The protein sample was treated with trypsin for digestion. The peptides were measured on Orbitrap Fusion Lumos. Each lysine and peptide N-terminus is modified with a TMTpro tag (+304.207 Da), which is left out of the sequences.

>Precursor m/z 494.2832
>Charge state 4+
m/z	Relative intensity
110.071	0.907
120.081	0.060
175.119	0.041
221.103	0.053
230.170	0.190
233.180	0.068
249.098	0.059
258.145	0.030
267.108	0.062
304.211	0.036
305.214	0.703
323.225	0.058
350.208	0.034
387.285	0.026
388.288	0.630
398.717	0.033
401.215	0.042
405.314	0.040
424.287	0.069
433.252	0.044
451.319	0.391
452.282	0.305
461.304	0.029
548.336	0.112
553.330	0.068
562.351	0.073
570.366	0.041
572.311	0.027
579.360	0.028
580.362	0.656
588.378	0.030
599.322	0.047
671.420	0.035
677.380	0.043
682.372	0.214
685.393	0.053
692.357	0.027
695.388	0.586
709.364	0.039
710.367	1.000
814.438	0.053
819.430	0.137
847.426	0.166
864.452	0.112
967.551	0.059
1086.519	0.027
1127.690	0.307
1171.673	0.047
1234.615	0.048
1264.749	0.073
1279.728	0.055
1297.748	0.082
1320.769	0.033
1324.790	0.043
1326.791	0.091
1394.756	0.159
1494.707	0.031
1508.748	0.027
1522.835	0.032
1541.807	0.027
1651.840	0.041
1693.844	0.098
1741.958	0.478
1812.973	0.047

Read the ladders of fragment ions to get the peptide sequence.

Neutral precursor mass: 1973.104 Da, from m/z 494.2832 at charge 4+.

y ions, from the C-terminus, starting at water plus a proton (19.018):
y1 451.319: +432.301 = K(+304.21)
y2 580.362: +129.043 = E
y3 695.388: +115.026 = a gap consistent with D
y4 1127.690: +432.302 = K(+304.21)
y5 1264.749: +137.059 = H
y7 1522.835: +258.086 = a gap consistent with E + E
Gap between the last y ion and the whole peptide (MH+): 451.28 = F with the terminal +304.21

The b ladder begins at 1.007 (a proton) and is read from the N-terminus:
b1 452.282: +451.275 = F with the terminal +304.21
b3 710.367: +258.085 = a gap consistent with E + E
b4 847.426: +137.059 = H
b5 1279.728: +432.302 = K(+304.21)
b6 1394.756: +115.028 = a gap consistent with D
From the end of the b ladder to the whole peptide (MH+, less water): 561.34 = possibly E + K(+304.21)

Together the steps give F[258.085]HK[115.028]EK, with each open stretch written as its mass.

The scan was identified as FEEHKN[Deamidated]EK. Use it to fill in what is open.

EE weighs 258.085, for the gap of 258.085.
N[Deamidated] weighs 115.027, for the gap of 115.028.
The whole peptide comes to 1973.104 Da, against 1973.104 measured.

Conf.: almost certain, 99%
Identified fragments: immonium H = 110.071; immonium F = 120.081; internal EH-H2O = 249.098; internal EH = 267.108; tag ion = 305.214; a1 = 424.287; y1 = 451.319; b1 = 452.282; internal KN[Deamidated] = 548.336; a2 = 553.330; y2-H2O = 562.351; internal HK = 570.366; y2 = 580.362; y3-H2O = 677.380; a3 = 682.372; internal HKN[Deamidated] = 685.393; b3-H2O = 692.357; y3 = 695.388; b3 = 710.367; internal EHKN[Deamidated] = 814.438; a4 = 819.430; b4 = 847.426; y4 = 1127.690; y5 = 1264.749; b5 = 1279.728; b6 = 1394.756; y7 = 1522.835